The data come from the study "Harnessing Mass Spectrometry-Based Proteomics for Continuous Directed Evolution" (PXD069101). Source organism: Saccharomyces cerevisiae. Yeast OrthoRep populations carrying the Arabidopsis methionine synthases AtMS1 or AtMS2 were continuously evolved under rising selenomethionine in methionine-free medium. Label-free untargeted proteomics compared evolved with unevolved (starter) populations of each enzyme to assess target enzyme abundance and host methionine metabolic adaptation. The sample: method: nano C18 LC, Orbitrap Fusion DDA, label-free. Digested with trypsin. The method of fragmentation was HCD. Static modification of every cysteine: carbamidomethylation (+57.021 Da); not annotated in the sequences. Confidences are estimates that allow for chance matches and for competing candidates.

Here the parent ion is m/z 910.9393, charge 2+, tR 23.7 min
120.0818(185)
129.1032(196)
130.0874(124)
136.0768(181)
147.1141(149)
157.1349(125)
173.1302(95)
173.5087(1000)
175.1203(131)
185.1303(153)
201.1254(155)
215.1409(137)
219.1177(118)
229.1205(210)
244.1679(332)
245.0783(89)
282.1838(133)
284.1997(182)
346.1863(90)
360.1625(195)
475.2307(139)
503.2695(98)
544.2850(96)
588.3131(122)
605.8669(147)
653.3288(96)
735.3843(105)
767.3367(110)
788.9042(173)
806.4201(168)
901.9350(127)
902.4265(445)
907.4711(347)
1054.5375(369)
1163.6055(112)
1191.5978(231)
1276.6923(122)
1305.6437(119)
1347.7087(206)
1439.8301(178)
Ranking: {"DETGLNHFTAFIENGR": 0.99}
Modified residues: none
Elemental formula: C79H117N23O27
Calculated mass: 1819.8489 Da
Error: +8.3 ppm
Intensity explained: 41%
Backbone bonds with an ion: 11 of 15
Protein match: Sulfite reductase [NADPH] subunit beta (MET5, P47169)
Taxon: Saccharomyces cerevisiae
Residues whose order the peaks leave open: D1-E2, T3-L5, N14-G15
Ion assignments:
120.0818(185) [Imm-F]
129.1032(196) [unassigned]
130.0874(124) [unassigned]
136.0768(181) [unassigned]
147.1141(149) [unassigned]
157.1349(125) [unassigned]
173.1302(95) [unassigned]
173.5087(1000) [unassigned]
175.1203(131) [y1]
185.1303(153) [unassigned]
201.1254(155) [unassigned]
215.1409(137) [unassigned]
219.1177(118) [unassigned]
229.1205(210) [unassigned]
244.1679(332) [unassigned]
245.0783(89) [b2]
282.1838(133) [unassigned]
284.1997(182) [unassigned]
346.1863(90) [y3]
360.1625(195) [unassigned]
475.2307(139) [y4]
503.2695(98) [unassigned]
544.2850(96) [unassigned]
588.3131(122) [y5]
605.8669(147) [unassigned]
653.3288(96) [y11++]
735.3843(105) [y6]
767.3367(110) [b7]
788.9042(173) [y14++]
806.4201(168) [y7]
901.9350(127) [precursor-H2O++]
902.4265(445) [precursor-NH3++]
907.4711(347) [y8]
1054.5375(369) [y9]
1163.6055(112) [unassigned]
1191.5978(231) [y10]
1276.6923(122) [unassigned]
1305.6437(119) [y11]
1347.7087(206) [unassigned]
1439.8301(178) [unassigned]